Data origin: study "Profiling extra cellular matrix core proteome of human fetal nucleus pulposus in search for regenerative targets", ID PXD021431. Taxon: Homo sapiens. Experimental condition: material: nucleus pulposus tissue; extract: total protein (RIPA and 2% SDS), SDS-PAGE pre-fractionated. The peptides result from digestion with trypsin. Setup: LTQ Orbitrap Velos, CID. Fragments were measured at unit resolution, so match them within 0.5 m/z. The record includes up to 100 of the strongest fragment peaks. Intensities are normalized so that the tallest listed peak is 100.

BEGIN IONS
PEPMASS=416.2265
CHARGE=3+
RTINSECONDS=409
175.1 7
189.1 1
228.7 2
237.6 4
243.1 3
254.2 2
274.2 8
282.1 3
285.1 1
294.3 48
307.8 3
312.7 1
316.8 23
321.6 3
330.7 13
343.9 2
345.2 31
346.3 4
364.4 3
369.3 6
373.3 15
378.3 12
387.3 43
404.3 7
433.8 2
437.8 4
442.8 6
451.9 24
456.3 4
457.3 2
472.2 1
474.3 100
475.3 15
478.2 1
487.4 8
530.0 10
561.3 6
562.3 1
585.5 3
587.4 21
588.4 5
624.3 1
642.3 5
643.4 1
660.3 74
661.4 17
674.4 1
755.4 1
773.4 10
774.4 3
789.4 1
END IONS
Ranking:
1) STKDEVIEAVR: 99%
Modified residues: none; Theoretical neutral mass: 1245.6565 Da; Precursor error: +1.0 ppm; Matched intensity: 83%; Bonds covered: 7 of 10; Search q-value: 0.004; From protein: Collagen alpha-1(XIV) chain (COL14A1, Q05707); Location: 216-226; Organism: Homo sapiens; Precursor neutral mass: 1245.658 Da; Termini: one end was not made by the enzyme; Residues whose order the peaks leave open: S1-T2, K3-E5
Fragment matches:
474.3,y4
660.3,b6
294.3,y5^2
387.3,b7^2
345.2,y3
451.9,b8^2
587.4,y5
661.4,b6 isotope
475.3,y4 isotope
330.7,b6^2
378.3,b7-18^2
530.0,y9^2
773.4,b7
274.2,y2
487.4,b9^2
175.1,y1
442.8,b8-18^2
561.3,b5
588.4,y5 isotope
642.3,b6-18
456.3,y4-18
321.6,b6-18^2
774.4,b7 isotope
562.3,b5 isotope
643.4,b6-18 isotope